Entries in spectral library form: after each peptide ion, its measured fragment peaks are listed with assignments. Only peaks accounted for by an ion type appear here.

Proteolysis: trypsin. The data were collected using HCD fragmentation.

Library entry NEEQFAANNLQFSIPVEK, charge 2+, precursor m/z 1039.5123
* 216.0983; 8 "a2"
* 226.0824; 7 "b2-H2O"
* 244.0932; 22 "b2"
* 258.1463; 9 "y2-H2O"
* 276.1567; 14 "y2"
* 326.1714; 10 "PVE internal"
* 348.1931; 13 "FSI internal"
* 373.1357; 18 "b3"
* 375.2218; 7 "y3"
* 472.2766; 100 "y4"
* 501.1970; 10 "b4"
* 585.3582; 8 "y5"
* 672.3988; 10 "y6"
* 819.4503; 6 "y7"
* 947.5210; 7 "y8"
* 1288.6958; 8 "y11"
* 1577.8547; 10 "y14"
How sure: almost certain

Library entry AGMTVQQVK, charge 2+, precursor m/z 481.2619
* 72.0816; 27 "Imm-V"
* 74.0609; 8 "Imm-T"
* 84.0451; 10 "Imm-Q-NH3"
* 84.0816; 13 "Imm-K-NH3"
* 101.0716; 14 "a2"
* 104.0534; 100 "Imm-M"
* 129.0662; 19 "b2"
* 129.1025; 14 "y1-H2O"
* 130.0866; 14 "y1-NH3"
* 147.1130; 24 "y1"
* 215.0853; 7 "MT-H2O internal"
* 233.0957; 7 "MT internal"
* 257.1245; 8 "QQ internal"
* 356.1929; 7 "VQQ internal"
* 374.2400; 6 "y3"
* 436.7357; 7 "y8-H2O^2"
* 484.2886; 6 "y4-H2O"
* 485.2729; 10 "y4-NH3"
* 502.2986; 14 "y4"
* 601.3670; 20 "y5"
* 702.4164; 28 "y6"
How sure: almost certain